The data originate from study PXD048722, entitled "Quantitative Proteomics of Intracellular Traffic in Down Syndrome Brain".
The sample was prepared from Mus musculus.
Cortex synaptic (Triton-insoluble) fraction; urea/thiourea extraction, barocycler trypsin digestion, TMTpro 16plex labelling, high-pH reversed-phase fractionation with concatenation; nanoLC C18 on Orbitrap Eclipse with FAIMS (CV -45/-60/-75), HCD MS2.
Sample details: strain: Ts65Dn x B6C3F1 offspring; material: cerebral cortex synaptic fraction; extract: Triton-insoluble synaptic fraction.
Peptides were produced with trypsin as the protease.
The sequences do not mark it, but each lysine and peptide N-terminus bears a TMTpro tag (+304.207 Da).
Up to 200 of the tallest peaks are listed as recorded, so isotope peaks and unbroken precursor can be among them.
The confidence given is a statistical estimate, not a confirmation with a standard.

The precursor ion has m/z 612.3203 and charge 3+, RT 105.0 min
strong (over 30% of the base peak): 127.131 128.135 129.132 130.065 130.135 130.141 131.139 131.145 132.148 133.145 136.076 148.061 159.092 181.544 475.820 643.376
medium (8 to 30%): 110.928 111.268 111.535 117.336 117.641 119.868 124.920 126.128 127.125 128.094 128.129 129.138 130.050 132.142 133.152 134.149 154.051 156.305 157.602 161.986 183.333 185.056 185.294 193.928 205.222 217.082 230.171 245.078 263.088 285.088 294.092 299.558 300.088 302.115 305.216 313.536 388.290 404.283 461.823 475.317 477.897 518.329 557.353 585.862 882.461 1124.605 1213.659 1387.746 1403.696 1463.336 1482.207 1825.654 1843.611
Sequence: VNKYGDTWDE - 0.99
Matched intensity: 67%; Backbone bonds with an ion: 8 of 9; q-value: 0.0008; Measured neutral mass: 1833.939 Da
Peak identities:
- reporter, 126.128
- reporter, 127.125
- reporter, 127.131
- reporter, 128.129
- reporter, 128.135
- reporter, 129.132
- reporter, 129.138
- y1-H2O, 130.050
- reporter, 130.135
- reporter, 130.141
- reporter, 131.139
- reporter, 131.145
- reporter, 132.142
- reporter, 132.148
- reporter, 133.145
- reporter, 133.152
- reporter, 134.149
- imm(Y), 136.076
- y1, 148.061
- imm(W), 159.092
- int DT, 217.082
- y2-H2O, 245.078
- y2, 263.088
- int WD, 302.115
- cleaved tag, 305.216
- b1, 404.283
- b3^2+, 475.820
- y9^3+, 477.897
- b2, 518.329
- b4^2+, 557.353
- b5^2+, 585.862
- b6^2+, 643.376